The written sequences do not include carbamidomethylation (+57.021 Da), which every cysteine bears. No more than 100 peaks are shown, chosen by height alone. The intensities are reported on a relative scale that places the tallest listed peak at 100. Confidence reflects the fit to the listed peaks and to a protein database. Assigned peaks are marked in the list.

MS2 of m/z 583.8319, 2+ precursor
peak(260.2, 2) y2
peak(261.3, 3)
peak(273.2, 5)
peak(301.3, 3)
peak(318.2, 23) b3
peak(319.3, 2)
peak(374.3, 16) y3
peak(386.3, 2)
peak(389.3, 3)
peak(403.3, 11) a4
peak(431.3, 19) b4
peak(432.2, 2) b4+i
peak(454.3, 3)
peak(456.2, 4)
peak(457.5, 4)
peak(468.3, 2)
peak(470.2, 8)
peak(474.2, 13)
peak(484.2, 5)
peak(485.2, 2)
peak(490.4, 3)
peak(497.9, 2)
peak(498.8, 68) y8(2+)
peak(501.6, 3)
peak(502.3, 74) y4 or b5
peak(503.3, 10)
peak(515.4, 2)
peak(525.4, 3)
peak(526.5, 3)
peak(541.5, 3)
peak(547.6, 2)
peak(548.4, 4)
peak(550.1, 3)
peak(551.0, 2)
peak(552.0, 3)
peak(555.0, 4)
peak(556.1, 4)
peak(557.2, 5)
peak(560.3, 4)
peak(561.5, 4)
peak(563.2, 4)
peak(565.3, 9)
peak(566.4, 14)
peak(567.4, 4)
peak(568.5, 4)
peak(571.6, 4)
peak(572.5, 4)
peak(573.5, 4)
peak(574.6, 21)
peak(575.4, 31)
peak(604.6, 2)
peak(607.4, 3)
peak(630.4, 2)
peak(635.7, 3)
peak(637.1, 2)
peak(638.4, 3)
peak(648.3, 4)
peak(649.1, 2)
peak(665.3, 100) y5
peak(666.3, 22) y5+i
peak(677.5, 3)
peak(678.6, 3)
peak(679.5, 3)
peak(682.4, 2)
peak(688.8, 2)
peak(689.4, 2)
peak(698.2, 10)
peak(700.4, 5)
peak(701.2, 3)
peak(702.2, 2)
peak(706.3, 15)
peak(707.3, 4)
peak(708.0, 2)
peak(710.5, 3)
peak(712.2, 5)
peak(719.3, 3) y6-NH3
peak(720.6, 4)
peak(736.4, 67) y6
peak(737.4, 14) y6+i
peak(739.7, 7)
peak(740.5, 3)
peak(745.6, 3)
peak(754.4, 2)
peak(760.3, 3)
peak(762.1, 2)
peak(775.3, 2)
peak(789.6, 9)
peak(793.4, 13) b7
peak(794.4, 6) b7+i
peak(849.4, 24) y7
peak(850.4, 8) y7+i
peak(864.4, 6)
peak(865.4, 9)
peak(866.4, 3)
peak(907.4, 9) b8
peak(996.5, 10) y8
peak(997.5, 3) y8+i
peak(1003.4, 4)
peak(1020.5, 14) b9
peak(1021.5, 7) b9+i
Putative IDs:
  GIFLAYQNLK: secure
Modified residues: none; Molecular formula: C56H87N13O14; Calculated monoisotopic mass: 1165.6495 Da; Intensity explained: 58%; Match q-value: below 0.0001; Measured neutral mass: 1165.649 Da; Order not fixed by the main ion series: G1-I2, Y6-Q7

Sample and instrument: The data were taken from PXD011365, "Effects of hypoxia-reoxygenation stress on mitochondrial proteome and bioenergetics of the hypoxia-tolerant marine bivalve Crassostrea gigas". The sample comes from Magallana gigas. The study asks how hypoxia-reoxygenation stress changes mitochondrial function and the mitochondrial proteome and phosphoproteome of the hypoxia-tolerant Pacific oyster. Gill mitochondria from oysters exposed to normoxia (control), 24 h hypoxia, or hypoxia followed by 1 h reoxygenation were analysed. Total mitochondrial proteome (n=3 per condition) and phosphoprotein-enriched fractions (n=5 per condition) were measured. Sample details: material: gill mitochondria; extract: phosphoprotein-enriched mitochondrial proteins. The enzyme used for digestion was trypsin. The fragment scans are low resolution (about ±0.5 m/z).